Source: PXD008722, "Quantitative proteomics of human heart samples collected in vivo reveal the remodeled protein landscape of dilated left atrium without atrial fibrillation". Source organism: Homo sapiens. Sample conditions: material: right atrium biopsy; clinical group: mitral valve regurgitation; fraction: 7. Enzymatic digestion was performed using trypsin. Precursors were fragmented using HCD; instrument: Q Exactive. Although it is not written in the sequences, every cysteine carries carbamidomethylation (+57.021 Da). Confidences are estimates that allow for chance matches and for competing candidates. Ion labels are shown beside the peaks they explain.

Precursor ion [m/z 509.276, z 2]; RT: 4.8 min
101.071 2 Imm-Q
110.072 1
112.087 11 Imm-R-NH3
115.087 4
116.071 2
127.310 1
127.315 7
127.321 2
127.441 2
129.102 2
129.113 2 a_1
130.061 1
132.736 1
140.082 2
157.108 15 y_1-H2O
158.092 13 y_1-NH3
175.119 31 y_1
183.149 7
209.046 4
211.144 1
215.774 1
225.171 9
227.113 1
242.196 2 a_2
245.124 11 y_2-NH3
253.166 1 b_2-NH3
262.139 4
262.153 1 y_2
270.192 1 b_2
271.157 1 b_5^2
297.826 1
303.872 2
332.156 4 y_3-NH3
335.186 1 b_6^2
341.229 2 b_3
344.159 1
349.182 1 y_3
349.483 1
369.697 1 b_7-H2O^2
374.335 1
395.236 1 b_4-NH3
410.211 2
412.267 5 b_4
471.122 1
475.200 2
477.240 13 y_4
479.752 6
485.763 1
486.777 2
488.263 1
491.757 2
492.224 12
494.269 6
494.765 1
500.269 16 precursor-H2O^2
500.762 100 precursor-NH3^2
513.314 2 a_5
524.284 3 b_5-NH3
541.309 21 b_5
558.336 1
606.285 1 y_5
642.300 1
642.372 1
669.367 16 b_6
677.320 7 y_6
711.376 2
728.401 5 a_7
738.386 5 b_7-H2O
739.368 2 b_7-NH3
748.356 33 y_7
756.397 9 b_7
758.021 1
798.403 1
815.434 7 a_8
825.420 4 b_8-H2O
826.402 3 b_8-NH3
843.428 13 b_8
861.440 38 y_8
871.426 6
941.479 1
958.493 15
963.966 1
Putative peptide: RIAAEQSSR (prob. 99%)
Chemical formula: C40H72N16O15 | Monoisotopic mass: 1016.5363 Da | Explained intensity: 76% | Cleavages seen: 8 of 8